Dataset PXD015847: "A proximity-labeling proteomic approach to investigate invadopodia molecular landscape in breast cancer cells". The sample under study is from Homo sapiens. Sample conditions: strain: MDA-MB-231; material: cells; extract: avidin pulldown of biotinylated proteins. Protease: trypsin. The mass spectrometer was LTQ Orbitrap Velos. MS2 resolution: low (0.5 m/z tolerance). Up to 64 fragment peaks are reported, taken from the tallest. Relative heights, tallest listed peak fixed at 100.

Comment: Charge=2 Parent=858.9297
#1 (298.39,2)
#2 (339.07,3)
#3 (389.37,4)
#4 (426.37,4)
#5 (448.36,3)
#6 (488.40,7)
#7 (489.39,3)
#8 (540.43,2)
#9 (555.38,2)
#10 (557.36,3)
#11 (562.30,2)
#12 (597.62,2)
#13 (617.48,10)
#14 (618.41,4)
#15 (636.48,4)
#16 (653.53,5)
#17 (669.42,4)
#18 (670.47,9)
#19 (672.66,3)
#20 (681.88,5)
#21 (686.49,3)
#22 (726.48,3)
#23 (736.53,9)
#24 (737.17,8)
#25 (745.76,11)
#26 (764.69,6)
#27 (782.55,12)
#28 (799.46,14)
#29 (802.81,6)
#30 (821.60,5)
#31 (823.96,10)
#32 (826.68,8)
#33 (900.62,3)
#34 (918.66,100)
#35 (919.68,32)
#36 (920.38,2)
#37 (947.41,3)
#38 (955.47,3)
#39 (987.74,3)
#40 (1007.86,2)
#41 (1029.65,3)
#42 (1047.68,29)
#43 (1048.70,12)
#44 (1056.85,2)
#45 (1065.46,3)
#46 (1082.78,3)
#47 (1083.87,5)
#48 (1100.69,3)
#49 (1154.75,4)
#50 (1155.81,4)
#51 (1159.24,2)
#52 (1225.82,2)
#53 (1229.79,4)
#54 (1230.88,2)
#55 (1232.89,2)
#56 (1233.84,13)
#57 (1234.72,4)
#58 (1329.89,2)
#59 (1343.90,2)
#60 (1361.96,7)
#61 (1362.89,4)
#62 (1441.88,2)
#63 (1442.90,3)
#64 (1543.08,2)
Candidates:
1) INQQE[Carbamidomethyl]EPGFEVITR (good, 90%)
PTMs: carbamidomethylation on E5; Formula: C74H117N21O26; Calculated mass: 1715.8479 Da; Matched intensity: 71%; Cleavages seen: 11 of 13; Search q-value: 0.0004; From protein: TBC1 domain family member 15 (TBC1D15, Q8TC07); Protein positions: 289-302; Neutral mass: 1715.845 Da; Residues whose order the peaks leave open: I1-N2, T13-R14
Identified fragments:
389.37 → y3
488.40 → y4
489.39 → y4 iso1
617.48 → y5
618.41 → y5 iso1
653.53 → b5-NH3
670.47 → b5
736.53 → y12-H2O(2+)
745.76 → y12(2+)
764.69 → y6
782.55 → b6-NH3
799.46 → b6
821.60 → y7
900.62 → y8-H2O
918.66 → y8
919.68 → y8 iso1
1029.65 → y9-H2O
1047.68 → y9
1048.70 → y9 iso1
1100.69 → b9
1229.79 → b10
1230.88 → b10 iso1
1233.84 → y10
1234.72 → y10 iso1
1361.96 → y11
1362.89 → y11 iso1
1441.88 → b12